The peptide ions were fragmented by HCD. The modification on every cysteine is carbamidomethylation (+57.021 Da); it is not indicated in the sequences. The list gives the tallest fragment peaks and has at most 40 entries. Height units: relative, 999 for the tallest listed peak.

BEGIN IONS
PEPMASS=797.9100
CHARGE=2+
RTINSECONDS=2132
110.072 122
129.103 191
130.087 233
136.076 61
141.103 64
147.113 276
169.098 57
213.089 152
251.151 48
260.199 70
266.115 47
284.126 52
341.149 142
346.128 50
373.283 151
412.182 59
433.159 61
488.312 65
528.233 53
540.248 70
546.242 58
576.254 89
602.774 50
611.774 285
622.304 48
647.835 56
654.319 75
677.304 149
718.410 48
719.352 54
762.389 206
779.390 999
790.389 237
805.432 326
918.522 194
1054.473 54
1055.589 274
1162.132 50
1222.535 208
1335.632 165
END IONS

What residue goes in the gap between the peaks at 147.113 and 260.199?
The match is leucine or isoleucine (L/I): gap 113.086, residue mass 113.084.

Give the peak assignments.
147.113 → y1 +K
260.199 → y2 +I
373.283 → y3 +L
488.312 → y4 +D
718.410 → y6 +TE
805.432 → y7 +S
918.522 → y8 +L
1055.589 → y9 +H
762.389 → y13^2
169.098 → b2 +AP
284.126 → b3 +D
412.182 → b4 +Q
540.248 → b5 +Q
677.304 → b6 +H
790.389 → b7 +L
1222.535 → b11
611.774 → b11^2
1335.632 → b12 +L
129.103 → y1-H2O
130.087 → y1-NH3
647.835 → y11-NH3^2
266.115 → b3-H2O
602.774 → b11-H2O^2
141.103 → a2
213.089 → PD internal
251.151 → HL internal
341.149 → PDQ internal
346.128 → TED internal
433.159 → STED internal
719.352 → PDQQHL internal
110.072 → H immonium

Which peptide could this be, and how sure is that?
{"APDQQHLSTEDLIK": 0.99}

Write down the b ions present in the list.
b2, b3, b4, b5, b6, b7, b11 and b12.

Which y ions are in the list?
y1, y2, y3, y4, y6, y7, y8, y9 and y13.

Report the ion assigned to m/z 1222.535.
What appears at m/z 1222.535 is b11, namely the first 11 residues (APDQQHLSTED), charge 1+.

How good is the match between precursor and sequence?
The calculated m/z comes out at 797.9072, for an error of +3.5 ppm.